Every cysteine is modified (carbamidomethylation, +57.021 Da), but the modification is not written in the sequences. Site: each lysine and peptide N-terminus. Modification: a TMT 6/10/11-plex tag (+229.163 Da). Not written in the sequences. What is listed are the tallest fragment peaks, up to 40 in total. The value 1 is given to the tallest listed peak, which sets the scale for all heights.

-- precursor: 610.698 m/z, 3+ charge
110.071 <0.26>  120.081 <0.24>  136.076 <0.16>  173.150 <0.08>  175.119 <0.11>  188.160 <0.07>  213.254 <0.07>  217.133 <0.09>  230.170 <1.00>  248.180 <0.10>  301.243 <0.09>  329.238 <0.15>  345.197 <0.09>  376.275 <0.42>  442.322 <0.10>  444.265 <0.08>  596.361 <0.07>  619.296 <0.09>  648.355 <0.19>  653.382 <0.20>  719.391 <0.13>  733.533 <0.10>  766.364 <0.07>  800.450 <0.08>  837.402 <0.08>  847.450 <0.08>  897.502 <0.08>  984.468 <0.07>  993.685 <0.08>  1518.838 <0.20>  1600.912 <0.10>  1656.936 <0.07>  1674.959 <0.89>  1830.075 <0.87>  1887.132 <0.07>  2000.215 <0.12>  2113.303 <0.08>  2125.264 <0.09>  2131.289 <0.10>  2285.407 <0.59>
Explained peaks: {"376.275": "y1+ +K", "1830.075": "prec+", "230.170": "tag ion"}
Best match: METVQELIPLAK (prob. 0.60); else MAAAAARVVLSSAARR (prob. 0.10); else another sequence or form (prob. 0.30)
The fragments do not clearly separate these candidates.
Measured neutral mass: 1829.072 Da

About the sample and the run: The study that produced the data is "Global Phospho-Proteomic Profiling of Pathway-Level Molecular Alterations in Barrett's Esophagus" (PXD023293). Sample from Homo sapiens. The sample: material: esophageal biopsy; multiplexed: Barrett's esophagus, paired adjacent normal and non-Barrett's control biopsies. Proteins were digested with trypsin. Note that the instrument was Q Exactive HF-X. Fragment peaks have been charge-reduced to 1+ wherever their charge could be determined.